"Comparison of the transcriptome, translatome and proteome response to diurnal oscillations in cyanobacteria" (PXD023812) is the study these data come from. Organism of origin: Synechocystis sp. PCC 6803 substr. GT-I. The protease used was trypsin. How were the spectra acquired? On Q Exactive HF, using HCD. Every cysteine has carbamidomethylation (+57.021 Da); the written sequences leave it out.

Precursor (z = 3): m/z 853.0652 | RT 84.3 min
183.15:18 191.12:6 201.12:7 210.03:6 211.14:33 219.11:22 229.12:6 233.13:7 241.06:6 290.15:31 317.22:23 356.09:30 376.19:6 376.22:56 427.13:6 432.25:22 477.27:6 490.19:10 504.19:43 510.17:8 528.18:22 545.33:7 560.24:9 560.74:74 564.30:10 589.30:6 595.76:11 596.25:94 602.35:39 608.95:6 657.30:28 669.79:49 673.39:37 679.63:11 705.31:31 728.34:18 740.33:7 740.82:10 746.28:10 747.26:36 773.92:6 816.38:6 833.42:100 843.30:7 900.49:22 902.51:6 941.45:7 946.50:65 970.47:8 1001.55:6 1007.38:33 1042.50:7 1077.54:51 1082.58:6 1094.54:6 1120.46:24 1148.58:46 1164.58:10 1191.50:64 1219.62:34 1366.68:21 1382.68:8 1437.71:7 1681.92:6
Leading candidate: CPDATSN(deam)PYLAFAAMLCAGIDGIK
Match probability: 80%
Identified fragments: 317.22 -> y3+, 432.25 -> y4+, 545.33 -> y5+, 602.35 -> y6+, 673.39 -> y7+, 833.42 -> y8+, 946.50 -> y9+, 1077.54 -> y10+, 1148.58 -> y11+, 1219.62 -> y12+, 1366.68 -> y13+, 1437.71 -> y14+, 747.26 -> b7+, 1007.38 -> b9+, 1120.46 -> b10+, 1191.50 -> b11+, 816.38 -> y8-NH3+, 191.12 -> internal-AF-CO, 201.12 -> internal-ID-CO, 219.11 -> internal-AF, 229.12 -> internal-ID, 290.15 -> internal-AFA